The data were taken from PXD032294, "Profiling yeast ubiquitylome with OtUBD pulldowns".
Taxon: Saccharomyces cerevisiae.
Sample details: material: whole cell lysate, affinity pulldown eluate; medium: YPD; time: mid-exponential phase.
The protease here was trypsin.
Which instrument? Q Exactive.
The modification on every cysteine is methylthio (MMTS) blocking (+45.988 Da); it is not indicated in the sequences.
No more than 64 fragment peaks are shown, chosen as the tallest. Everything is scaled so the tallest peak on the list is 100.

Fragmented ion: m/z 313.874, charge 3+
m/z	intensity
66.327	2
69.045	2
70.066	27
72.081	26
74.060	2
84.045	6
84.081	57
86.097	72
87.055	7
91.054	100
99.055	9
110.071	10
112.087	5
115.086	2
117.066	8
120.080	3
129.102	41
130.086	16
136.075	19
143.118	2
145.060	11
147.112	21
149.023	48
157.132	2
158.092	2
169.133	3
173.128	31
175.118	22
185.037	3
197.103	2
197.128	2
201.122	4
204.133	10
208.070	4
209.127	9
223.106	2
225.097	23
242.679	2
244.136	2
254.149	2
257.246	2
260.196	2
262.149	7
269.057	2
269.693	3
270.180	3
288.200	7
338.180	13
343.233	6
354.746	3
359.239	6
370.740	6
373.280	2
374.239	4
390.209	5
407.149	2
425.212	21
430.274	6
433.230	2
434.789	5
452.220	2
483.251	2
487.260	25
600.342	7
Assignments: P immonium at 70.066, y1^2 at 74.060, K-NH3 immonium at 84.081, L/I immonium at 86.097, R-NH3 immonium at 112.087, y1-H2O at 129.102, y1-NH3 at 130.086, y1 at 147.112, y2 at 204.133, y7^2 at 370.740, y4 at 374.239, y8^2 at 434.789
Rank 1: AKRPLGLGK
Chance of being right: 0.98
Chemical formula: C42H78N14O10
Share of listed intensity explained: 35%
Bond coverage: 5 of 8
From protein: Enhancer of translation termination 1 (ETT1, Q08421)
Location: 2-10
Protein's organism: Saccharomyces cerevisiae
Order taken from the database: R3-L5, G6-L7
Probably mixed in: LSHIPQSR/3 at m/z 313.18, with y1 at 175.118, b2 at 201.122, y2 at 262.149, b3 at 338.180, y3 at 390.209, y4 at 487.260, y5 at 600.342